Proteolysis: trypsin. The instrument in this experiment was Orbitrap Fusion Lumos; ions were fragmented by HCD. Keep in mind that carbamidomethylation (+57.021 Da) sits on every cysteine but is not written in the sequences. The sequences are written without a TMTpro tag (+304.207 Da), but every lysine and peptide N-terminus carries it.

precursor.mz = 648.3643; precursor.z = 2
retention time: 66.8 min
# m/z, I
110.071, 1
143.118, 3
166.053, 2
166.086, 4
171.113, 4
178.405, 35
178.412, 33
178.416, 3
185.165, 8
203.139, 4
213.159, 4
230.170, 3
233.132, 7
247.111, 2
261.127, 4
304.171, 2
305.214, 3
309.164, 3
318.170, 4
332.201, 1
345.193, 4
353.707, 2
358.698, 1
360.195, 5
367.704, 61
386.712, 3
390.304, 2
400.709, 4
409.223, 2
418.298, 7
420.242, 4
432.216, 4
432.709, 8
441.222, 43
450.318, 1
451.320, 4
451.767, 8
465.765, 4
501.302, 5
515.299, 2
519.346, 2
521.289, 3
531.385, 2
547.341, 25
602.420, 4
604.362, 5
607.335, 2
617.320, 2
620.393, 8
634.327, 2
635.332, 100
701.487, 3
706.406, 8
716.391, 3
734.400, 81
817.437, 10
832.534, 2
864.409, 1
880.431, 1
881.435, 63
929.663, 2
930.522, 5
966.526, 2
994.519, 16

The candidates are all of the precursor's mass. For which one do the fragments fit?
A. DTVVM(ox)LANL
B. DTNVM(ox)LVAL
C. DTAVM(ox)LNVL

Option B. Matched b and y ions stand at 2 for A, 7 for B and 2 for C.

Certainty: confident
Identified fragments:
143.118 → int. VA-CO
171.113 → int. VA
185.165 → int. LV-CO
203.139 → y2
213.159 → int. LV
233.132 → int. M(ox)L-CO
247.111 → int. VM(ox)
261.127 → int. M(ox)L
305.214 → cleaved tag
360.195 → int. VM(ox)L
420.242 → b1
521.289 → b2
607.335 → a3
617.320 → b3-H2O
635.332 → b3
706.406 → a4
716.391 → b4-H2O
734.400 → b4
817.437 → b5-CH4SO
864.409 → b5-NH3
881.435 → b5
930.522 → b6-CH4SO
966.526 → a6
994.519 → b6